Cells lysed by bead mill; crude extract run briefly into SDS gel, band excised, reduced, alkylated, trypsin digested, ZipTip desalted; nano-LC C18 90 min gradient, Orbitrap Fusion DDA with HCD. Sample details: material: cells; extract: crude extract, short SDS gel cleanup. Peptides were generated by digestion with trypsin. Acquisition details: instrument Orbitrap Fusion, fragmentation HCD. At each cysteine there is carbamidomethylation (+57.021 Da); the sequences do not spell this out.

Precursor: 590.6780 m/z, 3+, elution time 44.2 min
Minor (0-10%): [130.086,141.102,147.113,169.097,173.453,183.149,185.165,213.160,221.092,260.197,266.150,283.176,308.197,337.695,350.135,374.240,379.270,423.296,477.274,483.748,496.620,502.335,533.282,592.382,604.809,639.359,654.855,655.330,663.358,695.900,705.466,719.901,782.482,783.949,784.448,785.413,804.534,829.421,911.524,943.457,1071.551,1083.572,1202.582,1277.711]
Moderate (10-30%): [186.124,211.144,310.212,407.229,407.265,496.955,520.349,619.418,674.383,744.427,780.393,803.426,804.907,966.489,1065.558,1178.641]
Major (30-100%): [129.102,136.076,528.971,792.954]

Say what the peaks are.
147.113: y1; 260.197: y2; 374.240: y3; 502.335: y4; 674.383: y6; 337.695: y6^2; 803.426: y7; 966.489: y8; 483.748: y8^2; 1065.558: y9; 533.282: y9^2; 1178.641: y10; 1277.711: y11; 639.359: y11^2; 695.900: y12^2; 744.427: y13^2; 496.620: y13^3; 792.954: y14^2; 528.971: y14^3; 186.124: b2; 283.176: b3; 592.382: b6; 705.466: b7; 804.534: b8; 129.102: y1-H2O; 130.086: y1-NH3; 785.413: y7-H2O; 783.949: y14-H2O^2; 784.448: y14-NH3^2; 169.097: b2-NH3; 266.150: b3-NH3; 183.149: internal-PL-CO; 185.165: internal-LV-CO; 211.144: internal-PL; 213.160: internal-LV; 308.197: internal-PPL; 310.212: internal-PLV; 350.135: internal-YEG; 407.265: internal-PPLV; 423.296: internal-PLVI; 520.349: internal-PPLVI; 619.418: internal-PPLVIV; 136.076: immonium Y; 496.955: y13^3 isotope

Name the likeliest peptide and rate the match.
GKPPLVIVYEGDKNLK (99%)